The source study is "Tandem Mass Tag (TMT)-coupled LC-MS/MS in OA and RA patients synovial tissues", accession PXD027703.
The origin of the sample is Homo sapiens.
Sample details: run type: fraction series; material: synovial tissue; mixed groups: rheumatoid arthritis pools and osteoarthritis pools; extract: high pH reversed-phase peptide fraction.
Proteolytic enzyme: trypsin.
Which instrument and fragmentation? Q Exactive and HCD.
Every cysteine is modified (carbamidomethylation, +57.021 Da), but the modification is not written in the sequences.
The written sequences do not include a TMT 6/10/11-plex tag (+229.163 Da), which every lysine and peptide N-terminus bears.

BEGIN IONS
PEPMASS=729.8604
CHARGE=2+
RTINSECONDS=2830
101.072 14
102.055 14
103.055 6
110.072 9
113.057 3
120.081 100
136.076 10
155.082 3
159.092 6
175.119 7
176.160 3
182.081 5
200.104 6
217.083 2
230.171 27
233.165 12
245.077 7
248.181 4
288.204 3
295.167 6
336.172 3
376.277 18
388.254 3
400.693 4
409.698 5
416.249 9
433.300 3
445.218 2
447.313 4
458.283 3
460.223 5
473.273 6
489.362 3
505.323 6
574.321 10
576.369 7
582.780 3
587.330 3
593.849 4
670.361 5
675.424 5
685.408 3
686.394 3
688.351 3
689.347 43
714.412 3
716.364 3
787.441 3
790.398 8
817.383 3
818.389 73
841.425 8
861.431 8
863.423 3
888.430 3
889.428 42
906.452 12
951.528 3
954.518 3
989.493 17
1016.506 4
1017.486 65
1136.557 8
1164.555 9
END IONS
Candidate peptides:
- WGTDEAQFIY - near certain, 99%
PTMs: only the fixed ones
Elemental formula: C66[13C]4H96N13[15N]O20
Theoretical neutral mass: 1457.7030 Da
Share of listed intensity explained: 73%
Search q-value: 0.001
Termini: one end was not made by the enzyme
Order taken from the database: none
Explained peaks: 101.072: immonium Q, 102.055: immonium E, 120.081: immonium F, 136.076: immonium Y, 159.092: immonium W, 182.081: y1, 200.104: internal-AQ, 217.083: internal-TD, 230.171: intact tag, 245.077: internal-DE, 295.167: y2, 388.254: a1, 416.249: b1, 473.273: b2, 574.321: b3, 689.347: b4, 790.398: a5, 818.389: b5, 861.431: a6, 889.428: b6, 989.493: a7, 1017.486: b7, 1136.557: a8, 1164.555: b8